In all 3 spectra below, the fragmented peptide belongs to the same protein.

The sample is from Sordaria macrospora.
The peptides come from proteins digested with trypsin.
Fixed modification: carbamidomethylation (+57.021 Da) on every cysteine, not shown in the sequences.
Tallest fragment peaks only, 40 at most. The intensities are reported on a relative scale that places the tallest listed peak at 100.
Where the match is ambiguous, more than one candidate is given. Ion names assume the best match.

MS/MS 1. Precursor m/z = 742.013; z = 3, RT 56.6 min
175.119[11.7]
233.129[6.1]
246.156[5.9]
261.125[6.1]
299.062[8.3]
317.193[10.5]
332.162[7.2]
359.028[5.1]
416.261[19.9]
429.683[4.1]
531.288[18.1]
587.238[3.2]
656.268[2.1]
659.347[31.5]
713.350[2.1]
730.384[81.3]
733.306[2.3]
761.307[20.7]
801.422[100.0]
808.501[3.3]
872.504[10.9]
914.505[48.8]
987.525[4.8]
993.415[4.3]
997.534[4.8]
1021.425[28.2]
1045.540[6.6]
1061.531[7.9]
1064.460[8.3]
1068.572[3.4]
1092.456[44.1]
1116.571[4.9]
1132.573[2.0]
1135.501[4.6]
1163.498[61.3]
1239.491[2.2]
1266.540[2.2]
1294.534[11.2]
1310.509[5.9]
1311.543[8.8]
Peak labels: 175.119 [y1]; 233.129 [int(PY-CO)]; 246.156 [y2]; 261.125 [int(PY)]; 317.193 [y3]; 332.162 [int(PYA)]; 416.261 [y4]; 429.683 [b8++]; 531.288 [y5]; 587.238 [b5]; 656.268 [b6-H2O]; 659.347 [y6]; 730.384 [y7]; 733.306 [a7]; 761.307 [b7]; 801.422 [y8]; 914.505 [y9]; 1021.425 [b9]; 1061.531 [y10]; 1064.460 [a10]; 1068.572 [y11-CH4SO]; 1092.456 [b10]; 1132.573 [y11]; 1135.501 [a11]; 1163.498 [b11]
Proposed peptides:
1) ADRDESSPYAAM[Oxidation]LAAQDVAAR: 0.99

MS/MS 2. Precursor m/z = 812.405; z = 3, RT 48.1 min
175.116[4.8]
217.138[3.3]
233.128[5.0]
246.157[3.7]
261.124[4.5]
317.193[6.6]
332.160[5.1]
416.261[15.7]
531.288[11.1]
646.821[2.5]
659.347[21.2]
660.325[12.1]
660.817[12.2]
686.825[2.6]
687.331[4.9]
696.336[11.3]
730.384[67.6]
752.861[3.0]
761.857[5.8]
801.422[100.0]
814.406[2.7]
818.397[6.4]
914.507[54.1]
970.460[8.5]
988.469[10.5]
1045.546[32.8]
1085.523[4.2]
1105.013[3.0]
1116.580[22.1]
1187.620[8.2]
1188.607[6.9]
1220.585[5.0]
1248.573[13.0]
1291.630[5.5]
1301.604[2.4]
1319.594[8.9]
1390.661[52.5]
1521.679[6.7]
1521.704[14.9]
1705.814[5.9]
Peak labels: 233.128 [int(PY-CO)]; 246.157 [y2]; 261.124 [int(PY)]; 317.193 [y3]; 332.160 [int(PYA)]; 416.261 [y4]; 531.288 [y5]; 659.347 [y6]; 686.825 [b13-H2O++]; 730.384 [y7]; 801.422 [y8]; 814.406 [b7]; 914.507 [y9]; 970.460 [b9-H2O]; 988.469 [b9]; 1045.546 [y10]; 1085.523 [b10]; 1116.580 [y11]; 1187.620 [y12]; 1301.604 [b12-H2O]; 1390.661 [b13]; 1521.704 [b14]; 1705.814 [b16]
Proposed peptides:
1) VKADRDESSPYAAMLAAQDVAAR: 0.99

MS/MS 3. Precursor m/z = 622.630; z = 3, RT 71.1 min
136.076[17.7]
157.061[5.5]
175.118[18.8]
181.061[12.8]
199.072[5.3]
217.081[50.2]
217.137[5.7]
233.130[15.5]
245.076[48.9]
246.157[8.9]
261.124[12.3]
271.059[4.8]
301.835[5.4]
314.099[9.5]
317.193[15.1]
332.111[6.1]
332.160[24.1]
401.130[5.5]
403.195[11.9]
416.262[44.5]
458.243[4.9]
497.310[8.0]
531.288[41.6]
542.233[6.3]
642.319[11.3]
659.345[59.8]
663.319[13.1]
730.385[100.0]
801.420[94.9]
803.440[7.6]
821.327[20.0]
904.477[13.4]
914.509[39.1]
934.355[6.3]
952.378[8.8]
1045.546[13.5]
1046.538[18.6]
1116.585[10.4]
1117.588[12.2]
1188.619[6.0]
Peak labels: 136.076 [Y immonium]; 175.118 [y1]; 217.081 [a2]; 233.130 [int(PY-CO)]; 245.076 [b2]; 246.157 [y2]; 261.124 [int(PY)]; 314.099 [b3-H2O]; 317.193 [y3]; 332.111 [b3]; 332.160 [int(PYA)]; 401.130 [b4-H2O]; 403.195 [int(PYAA)]; 416.262 [y4]; 531.288 [y5]; 642.319 [y6-NH3]; 659.345 [y6]; 730.385 [y7]; 801.420 [y8]; 821.327 [b8]; 914.509 [y9]; 934.355 [b9-H2O]; 952.378 [b9]; 1045.546 [y10]; 1116.585 [y11]; 1117.588 [y11 isotope]
Proposed peptides:
1) DESSPYAAMLAAQDVAAR: 0.99

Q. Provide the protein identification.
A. 40S ribosomal protein S14 (SMACR_02109, A0A8S8ZK84).

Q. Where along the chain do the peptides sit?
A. VKADRDESSPYAAMLAAQDVAAR (61-83), ADRDESSPYAAMLAAQDVAAR (63-83), DESSPYAAMLAAQDVAAR (66-83).

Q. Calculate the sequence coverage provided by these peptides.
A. 15% of the protein: 23 of 150 residues.